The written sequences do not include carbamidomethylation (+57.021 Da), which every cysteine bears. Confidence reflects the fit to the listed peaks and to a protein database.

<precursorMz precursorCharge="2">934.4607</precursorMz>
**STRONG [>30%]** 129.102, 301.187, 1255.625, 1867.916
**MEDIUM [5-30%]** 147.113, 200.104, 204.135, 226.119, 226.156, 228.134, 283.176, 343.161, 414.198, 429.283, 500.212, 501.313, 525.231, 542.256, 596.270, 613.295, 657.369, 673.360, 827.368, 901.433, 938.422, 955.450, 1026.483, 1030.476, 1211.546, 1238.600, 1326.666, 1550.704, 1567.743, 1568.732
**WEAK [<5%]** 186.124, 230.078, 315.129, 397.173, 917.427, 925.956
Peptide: LNDAQAPKEEDNNKPGK
Chance of being right: 0.99
Other contenders: none
Modified residues: none | Calculated monoisotopic mass: 1866.9072 Da | Precursor mass error: -0.2 ppm | Bond coverage: 12 of 16 | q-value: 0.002 | Species: Staphylococcus aureus | Precursor neutral mass: 1866.907 Da
Annotated peaks: 147.113 -> y1, 204.135 -> y2, 301.187 -> y3, 429.283 -> y4, 657.369 -> y6, 901.433 -> y8, 1030.476 -> y9, 1255.625 -> y11, 1326.666 -> y12, 228.134 -> b2, 343.161 -> b3, 414.198 -> b4, 542.256 -> b5, 613.295 -> b6, 1211.546 -> b11, 1567.743 -> b14, 129.102 -> y1-H2O, 186.124 -> y2-H2O, 283.176 -> y3-H2O, 1238.600 -> y11-NH3, 397.173 -> b4-NH3, 525.231 -> b5-NH3, 596.270 -> b6-NH3, 1550.704 -> b14-NH3, 925.956 -> parent-NH3^2+, 1867.916 -> parent, 200.104 -> AQ internal, 226.156 -> PK internal, 230.078 -> ND internal, 315.129 -> DAQ internal

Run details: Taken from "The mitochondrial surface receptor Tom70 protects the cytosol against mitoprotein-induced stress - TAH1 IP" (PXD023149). The sample was prepared from Saccharomyces cerevisiae. The sample: material: cell lysate; extract: GFP-Trap immunoprecipitate. The proteins were cleaved with trypsin. The instrument was Q Exactive HF. Processing: isotope clusters collapsed and converted to charge 1; other peaks left as measured.